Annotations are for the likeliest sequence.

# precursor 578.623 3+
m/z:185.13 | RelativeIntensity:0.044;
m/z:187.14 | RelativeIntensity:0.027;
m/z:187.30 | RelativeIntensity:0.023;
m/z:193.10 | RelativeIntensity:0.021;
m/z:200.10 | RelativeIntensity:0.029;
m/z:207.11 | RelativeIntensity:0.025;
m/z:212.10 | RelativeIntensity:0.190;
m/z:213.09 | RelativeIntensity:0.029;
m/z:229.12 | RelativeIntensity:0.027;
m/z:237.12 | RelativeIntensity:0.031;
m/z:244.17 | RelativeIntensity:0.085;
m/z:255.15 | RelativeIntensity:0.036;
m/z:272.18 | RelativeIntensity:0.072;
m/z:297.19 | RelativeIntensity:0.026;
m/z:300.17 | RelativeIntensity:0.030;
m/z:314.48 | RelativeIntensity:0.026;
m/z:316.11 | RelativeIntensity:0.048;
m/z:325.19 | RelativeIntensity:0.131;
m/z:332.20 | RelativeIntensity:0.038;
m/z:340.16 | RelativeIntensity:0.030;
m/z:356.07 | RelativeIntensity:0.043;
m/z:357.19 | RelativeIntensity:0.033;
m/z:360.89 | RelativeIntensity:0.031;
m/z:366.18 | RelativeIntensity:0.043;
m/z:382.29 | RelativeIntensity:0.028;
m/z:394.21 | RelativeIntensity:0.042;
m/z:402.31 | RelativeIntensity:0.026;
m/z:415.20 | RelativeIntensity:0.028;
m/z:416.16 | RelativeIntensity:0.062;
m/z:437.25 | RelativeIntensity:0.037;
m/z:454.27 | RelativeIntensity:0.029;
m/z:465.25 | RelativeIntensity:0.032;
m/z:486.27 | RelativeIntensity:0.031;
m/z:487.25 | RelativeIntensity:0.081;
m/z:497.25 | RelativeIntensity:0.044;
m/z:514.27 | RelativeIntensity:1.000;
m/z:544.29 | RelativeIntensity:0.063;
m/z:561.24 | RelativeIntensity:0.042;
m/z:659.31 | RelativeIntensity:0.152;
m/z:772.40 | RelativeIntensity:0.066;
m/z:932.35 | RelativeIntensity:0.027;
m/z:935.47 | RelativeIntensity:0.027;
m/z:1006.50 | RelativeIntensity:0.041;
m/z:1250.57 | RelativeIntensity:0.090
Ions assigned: 185.13 [b2] | 244.17 [y2] | 544.29 [y4] | 659.31 [y5] | 772.40 [y6] | 1006.50 [y8] | 1250.57 [y10]
Putative peptide: AIWLDEAYIN(deam)YHPK 99%
Modifications: deamidation on N10
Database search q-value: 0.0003
Observed mass: 1732.847 Da

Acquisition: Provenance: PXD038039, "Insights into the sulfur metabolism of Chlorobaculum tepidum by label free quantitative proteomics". This sample is of Chlorobaculum tepidum TLS origin. Recorded for this sample: material: whole cell lysate; time: 40 hours post incubation. Digestion protease: trypsin. Fragmented by HCD.